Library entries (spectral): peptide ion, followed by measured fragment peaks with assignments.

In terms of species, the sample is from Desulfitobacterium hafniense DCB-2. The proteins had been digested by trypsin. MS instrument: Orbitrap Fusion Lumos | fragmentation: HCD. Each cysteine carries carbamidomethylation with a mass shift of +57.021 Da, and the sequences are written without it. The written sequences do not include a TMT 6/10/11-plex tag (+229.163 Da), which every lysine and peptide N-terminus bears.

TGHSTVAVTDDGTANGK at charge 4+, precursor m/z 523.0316
110.072|914 <Imm-H>
141.067|722
143.119|651 <int VA-CO>
145.098|512
157.126|574
171.077|487
171.114|663 <int VA>
173.129|460 <int TV-CO>
201.125|560 <int TV>
217.083|754 <int TD>
230.172|2198 <tag ion>
231.063|478 <int DD>
249.157|2048
256.094|595
257.149|538
263.155|2384 <b3++>
272.162|630 <int TVA>
292.674|577
297.666|1670 <b4-H2O++>
306.671|1821 <b4++>
313.246|483
326.177|475
332.111|895 <int TDD>
334.192|917
335.182|663
339.185|1743
348.190|6494 <b5-H2O++>
357.195|4014 <b5++>
370.719|579
371.122|456
374.722|634
376.279|2000 <y1>
383.727|903
384.717|751
388.242|1692 <b2>
392.732|2324
397.725|3962 <b6-H2O++>
406.730|4607 <b6++>
420.235|442
424.238|513
433.244|1472 <b7-H2O++>
433.301|7642 <y2>
442.249|10000 <b7++>
477.786|659
491.784|1605 <b8++>
497.308|861 <a3>
512.307|478
525.303|2278 <b3>
530.318|3767 <y3-NH3>
533.302|958 <b9-H2O++>
542.308|477 <b9++>
547.345|7754 <y3>
558.313|846
599.822|779 <b10++>
601.356|1965 <y4-NH3>
612.335|972 <b4>
618.382|2305 <y4>
685.847|428 <b12++>
695.373|574 <b5-H2O>
713.384|1383 <b5>
784.458|533 <a6>
812.453|1647 <b6>
883.490|2107 <b7>
982.559|833 <b8>
How sure: very high, 99%